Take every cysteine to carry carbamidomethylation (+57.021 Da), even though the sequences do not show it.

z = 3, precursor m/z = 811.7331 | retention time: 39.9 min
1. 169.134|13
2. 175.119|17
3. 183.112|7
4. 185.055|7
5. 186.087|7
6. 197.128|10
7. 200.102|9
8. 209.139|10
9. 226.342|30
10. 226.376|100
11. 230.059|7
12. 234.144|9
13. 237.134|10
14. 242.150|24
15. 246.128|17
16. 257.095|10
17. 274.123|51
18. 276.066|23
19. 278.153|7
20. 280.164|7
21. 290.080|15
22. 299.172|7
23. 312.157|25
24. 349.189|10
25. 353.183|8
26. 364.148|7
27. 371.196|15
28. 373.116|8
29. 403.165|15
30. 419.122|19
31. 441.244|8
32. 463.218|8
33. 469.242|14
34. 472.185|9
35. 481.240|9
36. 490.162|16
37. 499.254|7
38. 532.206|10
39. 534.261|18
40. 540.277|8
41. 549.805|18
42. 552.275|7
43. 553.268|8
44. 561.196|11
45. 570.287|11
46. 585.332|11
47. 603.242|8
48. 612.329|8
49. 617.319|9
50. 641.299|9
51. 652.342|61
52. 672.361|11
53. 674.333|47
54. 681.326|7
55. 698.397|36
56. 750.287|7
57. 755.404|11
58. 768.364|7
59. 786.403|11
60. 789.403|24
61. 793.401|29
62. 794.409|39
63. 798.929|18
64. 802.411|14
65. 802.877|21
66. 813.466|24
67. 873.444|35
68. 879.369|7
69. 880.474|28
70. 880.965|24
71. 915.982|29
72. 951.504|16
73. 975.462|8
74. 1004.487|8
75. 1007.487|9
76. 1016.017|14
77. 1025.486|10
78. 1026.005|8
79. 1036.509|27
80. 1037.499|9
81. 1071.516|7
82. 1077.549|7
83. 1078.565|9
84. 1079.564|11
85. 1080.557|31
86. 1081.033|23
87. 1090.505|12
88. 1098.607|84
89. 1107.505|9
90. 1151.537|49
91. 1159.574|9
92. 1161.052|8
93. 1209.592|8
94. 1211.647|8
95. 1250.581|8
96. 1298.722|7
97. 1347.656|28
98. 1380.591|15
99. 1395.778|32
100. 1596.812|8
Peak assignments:
m/z 234.144: y2
m/z 246.128: a2
m/z 274.123: b2
m/z 278.153: y5²⁺
m/z 403.165: b3
m/z 419.122: int CEE
m/z 490.162: int CEEA
m/z 532.206: b4
m/z 549.805: y10²⁺
m/z 603.242: b5
m/z 652.342: y6
m/z 698.397: y13²⁺
m/z 755.404: y14²⁺
m/z 789.403: y7
m/z 798.929: y15²⁺
m/z 880.474: y16²⁺
m/z 915.982: y17²⁺
m/z 951.504: y18²⁺
m/z 1007.487: y19-NH3²⁺
m/z 1016.017: y19²⁺
m/z 1071.516: y20-H2O²⁺
m/z 1080.557: y20²⁺
m/z 1098.607: y10
m/z 1151.537: y21-H2O²⁺
m/z 1298.722: y12
m/z 1395.778: y13
Assignment: ICEEAAYSNPSLPLVHPPSHSK (99%)
Theoretical neutral mass: 2432.1794 Da
Precursor error: -0.8 ppm
Bonds covered: 14 of 21
Organism: Homo sapiens
Measured neutral mass: 2432.177 Da
Order taken from the database: I1-C2, S11-L12, P13-V15, P18-H20, S21-K22
Probably mixed in: CDPVDYSNSPEALR, 2+, precursor 811.86. Ions: y1 175.119, b2 276.066, b3 373.116, b4 472.185, y5 585.332, y8 873.444, y9 1036.509, y12 1347.656

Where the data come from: The sample under study is from Homo sapiens. Experimental condition: strain: MCF7; material: cells; extract: pan-14-3-3 immunoprecipitation. The protease used was trypsin. Instrument used: Orbitrap Exploris 480. Fragmentation used: HCD.